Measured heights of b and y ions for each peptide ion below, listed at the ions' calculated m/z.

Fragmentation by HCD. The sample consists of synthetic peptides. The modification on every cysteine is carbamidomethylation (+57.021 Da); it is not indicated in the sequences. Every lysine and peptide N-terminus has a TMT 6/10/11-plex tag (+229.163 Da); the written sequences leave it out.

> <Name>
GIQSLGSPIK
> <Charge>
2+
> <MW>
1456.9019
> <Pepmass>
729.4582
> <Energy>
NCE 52
287.192 [100] b1
376.276 [28] y1
400.276 [45] b2
489.360 [6] y2
528.334 [44] b3
586.413 [9] y3
615.366 [23] b4
673.445 [2] y4
728.450 [6] b5
730.466 [2] y5
785.472 [6] b6
872.504 [1] b7
$$$$

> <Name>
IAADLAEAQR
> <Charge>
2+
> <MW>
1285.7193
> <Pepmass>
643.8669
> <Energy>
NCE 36
175.119 [12] y1
303.178 [2] y2
343.254 [100] b1
374.215 [26] y3
414.291 [36] b2
503.257 [2] y4
574.294 [10] y5
600.355 [12] b4
687.378 [17] y6
713.440 [52] b5
802.405 [2] y7
873.442 [21] y8
913.519 [19] b7
944.480 [43] y9
$$$$

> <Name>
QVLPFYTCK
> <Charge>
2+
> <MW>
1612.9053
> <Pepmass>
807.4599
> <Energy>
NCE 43
358.229 [100] b1
376.276 [13] y1
457.297 [52] b2
536.306 [13] y2
570.381 [20] b3
637.354 [12] y3
667.434 [1] b4
800.417 [7] y4
814.502 [2] b5
947.486 [3] y5
1044.539 [10] y6
1157.623 [1] y7
$$$$

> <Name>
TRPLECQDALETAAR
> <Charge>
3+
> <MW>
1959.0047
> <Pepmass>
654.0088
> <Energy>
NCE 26
175.119 [31] y1
244.163 [7] b2²⁺
246.156 [3] y2
317.193 [3] y3
349.232 [2] b4²⁺
413.753 [19] b5²⁺
418.241 [32] y4
487.319 [2] b2
487.749 [1] y9²⁺
493.768 [6] b6²⁺
547.283 [15] y5
557.797 [8] b7²⁺
567.764 [1] y10²⁺
615.311 [100] b8²⁺
650.829 [25] b9²⁺
660.367 [11] y6
707.372 [16] b10²⁺
731.405 [44] y7
737.354 [1] y13²⁺
771.893 [45] b11²⁺
815.404 [1] y14²⁺
822.417 [11] b12²⁺
846.432 [12] y8
857.935 [14] b13²⁺
893.454 [14] b14²⁺
974.490 [5] y9
1134.521 [5] y10
1473.700 [2] y13
$$$$

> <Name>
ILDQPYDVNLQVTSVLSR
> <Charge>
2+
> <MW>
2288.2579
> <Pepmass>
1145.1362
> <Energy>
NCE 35
175.119 [9] y1
262.151 [3] y2
343.254 [42] b1
375.235 [4] y3
456.338 [19] b2
561.336 [5] y5
571.365 [100] b3
662.383 [7] y6
699.424 [40] b4
761.452 [5] y7
796.477 [3] b5
889.510 [6] y8
959.540 [5] b6
1002.594 [5] y9
1074.567 [21] b7
1116.637 [9] y10
1173.635 [6] b8
1215.706 [33] y11
1287.678 [6] b9
1330.733 [6] y12
1400.762 [3] b10
1493.796 [4] y13
1528.821 [3] b11
1590.849 [28] y14
1627.889 [1] b12
1718.907 [12] y15
1833.934 [6] y16
1947.018 [6] y17
$$$$